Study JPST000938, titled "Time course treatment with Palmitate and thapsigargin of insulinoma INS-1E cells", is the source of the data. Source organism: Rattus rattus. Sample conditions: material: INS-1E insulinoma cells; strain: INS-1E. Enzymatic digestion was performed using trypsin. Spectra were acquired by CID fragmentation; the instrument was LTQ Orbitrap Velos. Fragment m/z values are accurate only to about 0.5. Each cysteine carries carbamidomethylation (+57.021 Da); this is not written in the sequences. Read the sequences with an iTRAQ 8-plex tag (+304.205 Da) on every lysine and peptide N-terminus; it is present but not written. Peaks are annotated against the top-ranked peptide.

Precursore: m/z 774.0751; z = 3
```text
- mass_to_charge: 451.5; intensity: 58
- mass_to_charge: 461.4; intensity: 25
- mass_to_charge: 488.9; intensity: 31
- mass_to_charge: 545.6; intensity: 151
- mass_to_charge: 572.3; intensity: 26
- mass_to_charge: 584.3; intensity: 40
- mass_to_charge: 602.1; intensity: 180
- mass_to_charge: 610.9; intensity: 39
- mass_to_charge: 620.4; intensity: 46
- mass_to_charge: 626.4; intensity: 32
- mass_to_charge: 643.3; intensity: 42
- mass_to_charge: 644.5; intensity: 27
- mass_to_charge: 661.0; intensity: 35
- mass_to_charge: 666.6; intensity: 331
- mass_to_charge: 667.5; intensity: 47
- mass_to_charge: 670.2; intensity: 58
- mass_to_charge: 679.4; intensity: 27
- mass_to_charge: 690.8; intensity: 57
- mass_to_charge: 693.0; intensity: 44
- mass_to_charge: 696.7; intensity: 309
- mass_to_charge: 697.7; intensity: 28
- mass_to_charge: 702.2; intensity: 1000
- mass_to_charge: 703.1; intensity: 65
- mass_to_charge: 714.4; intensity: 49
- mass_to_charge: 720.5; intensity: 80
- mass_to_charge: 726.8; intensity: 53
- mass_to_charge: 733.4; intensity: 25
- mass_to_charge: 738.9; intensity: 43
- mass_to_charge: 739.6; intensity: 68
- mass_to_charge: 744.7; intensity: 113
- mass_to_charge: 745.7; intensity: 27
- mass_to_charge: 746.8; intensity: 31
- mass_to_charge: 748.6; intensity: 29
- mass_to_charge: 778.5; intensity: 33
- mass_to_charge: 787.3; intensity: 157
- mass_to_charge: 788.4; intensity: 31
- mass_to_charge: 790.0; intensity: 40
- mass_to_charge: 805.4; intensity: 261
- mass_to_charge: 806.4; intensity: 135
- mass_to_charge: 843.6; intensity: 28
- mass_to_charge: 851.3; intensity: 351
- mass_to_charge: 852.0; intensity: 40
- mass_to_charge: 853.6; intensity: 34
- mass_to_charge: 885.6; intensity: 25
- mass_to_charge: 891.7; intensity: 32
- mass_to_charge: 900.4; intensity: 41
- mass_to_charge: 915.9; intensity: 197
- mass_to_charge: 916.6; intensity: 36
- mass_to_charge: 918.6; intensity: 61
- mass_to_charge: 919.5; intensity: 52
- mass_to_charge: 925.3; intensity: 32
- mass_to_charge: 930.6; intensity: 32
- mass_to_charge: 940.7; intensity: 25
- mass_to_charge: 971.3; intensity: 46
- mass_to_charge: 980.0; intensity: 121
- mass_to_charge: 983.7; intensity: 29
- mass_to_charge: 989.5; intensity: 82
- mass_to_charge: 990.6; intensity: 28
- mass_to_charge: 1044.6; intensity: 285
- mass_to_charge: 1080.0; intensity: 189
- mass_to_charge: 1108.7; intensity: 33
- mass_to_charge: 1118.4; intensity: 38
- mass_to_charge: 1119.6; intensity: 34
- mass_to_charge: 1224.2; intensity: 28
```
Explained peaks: 620.4 y6, 805.4 y8, 918.6 y9, 989.5 y10, 1118.4 y11, 461.4 b1, 545.6 b7(2+), 602.1 b8(2+), 666.6 b9(2+), 702.2 b10(2+), 851.3 b13(2+), 915.9 b14(2+), 980.0 b15(2+), 1044.6 b16(2+), 1080.0 b17(2+), 787.3 b12(2+) or y8-H2O, 990.6 y10 iso1
Proposed peptides:
  RTPM(+15.99)GLLLEALGQEQEAGS [firm, 99%]
Modified residues: oxidation on M4
Molecular formula: C91[13C]7H166N27[15N]O34S
Backbone bonds with an ion: 11 of 18
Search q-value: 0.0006
Source protein: PRA1 family protein (Praf2, A0A0G2JTX2)
Protein positions: 160-178
Stretches of unproven order: T2-L7, G12-Q13, G18-S19